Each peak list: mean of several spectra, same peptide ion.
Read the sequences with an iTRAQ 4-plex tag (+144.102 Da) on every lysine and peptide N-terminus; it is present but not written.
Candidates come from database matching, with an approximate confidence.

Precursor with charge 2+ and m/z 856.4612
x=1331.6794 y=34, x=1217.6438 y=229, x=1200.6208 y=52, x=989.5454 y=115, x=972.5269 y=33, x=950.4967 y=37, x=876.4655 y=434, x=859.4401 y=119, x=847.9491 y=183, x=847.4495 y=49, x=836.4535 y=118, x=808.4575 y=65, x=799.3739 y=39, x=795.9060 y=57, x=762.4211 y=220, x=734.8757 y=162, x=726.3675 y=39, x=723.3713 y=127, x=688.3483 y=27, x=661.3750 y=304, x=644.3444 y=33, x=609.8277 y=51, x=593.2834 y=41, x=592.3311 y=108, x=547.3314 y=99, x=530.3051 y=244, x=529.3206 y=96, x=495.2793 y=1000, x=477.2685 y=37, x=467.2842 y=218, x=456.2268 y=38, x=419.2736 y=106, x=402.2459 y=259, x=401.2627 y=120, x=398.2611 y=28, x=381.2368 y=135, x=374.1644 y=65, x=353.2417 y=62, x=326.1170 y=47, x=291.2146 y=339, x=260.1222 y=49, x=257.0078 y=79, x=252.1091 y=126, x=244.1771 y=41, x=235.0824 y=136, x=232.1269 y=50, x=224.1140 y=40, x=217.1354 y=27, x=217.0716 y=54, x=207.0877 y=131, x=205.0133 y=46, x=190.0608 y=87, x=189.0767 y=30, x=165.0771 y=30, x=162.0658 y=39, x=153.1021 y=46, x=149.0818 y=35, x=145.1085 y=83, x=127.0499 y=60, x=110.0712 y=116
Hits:
#1 VHNPMINTNQQK - 99%
PTMs: only the fixed ones
Formula: C67[13C]6H122N22[15N]2O21S
Theoretical neutral mass: 1710.9079 Da
Intensity explained: 82%
Order not shown by the fragments: none
Peaks accounted for: imm H 110.0712 | tag ion 145.1085 | HN-CO internal 224.1140 | b(1)+ 244.1771 | HN internal 252.1091 | y(1)+ 291.2146 | a(2)+ 353.2417 | b(2)+ 381.2368 | y(2)-H2O+ 401.2627 | y(2)-NH3+ 402.2459 | y(2)+ 419.2736 | NPMI internal 456.2268 | a(3)+ 467.2842 | b(3)-H2O+ 477.2685 | b(3)+ 495.2793 | y(3)-H2O+ 529.3206 | y(3)-NH3+ 530.3051 | y(3)+ 547.3314 | b(4)+ 592.3311 | y(4)-NH3+ 644.3444 | y(4)+ 661.3750 | b(5)+ 723.3713 | y(11)-NH3++ 726.3675 | y(11)++ 734.8757 | y(5)+ 762.4211 | a(6)+ 808.4575 | b(6)+ 836.4535 | precursor-H2O++ 847.4495 | precursor-NH3++ 847.9491 | y(6)-NH3+ 859.4401 | y(6)+ 876.4655 | b(7)+ 950.4967 | y(7)-NH3+ 972.5269 | y(7)+ 989.5454 | y(9)-NH3+ 1200.6208 | y(9)+ 1217.6438 | y(10)+ 1331.6794

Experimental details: Organism(s): Plasmodium falciparum. These are HCD spectra.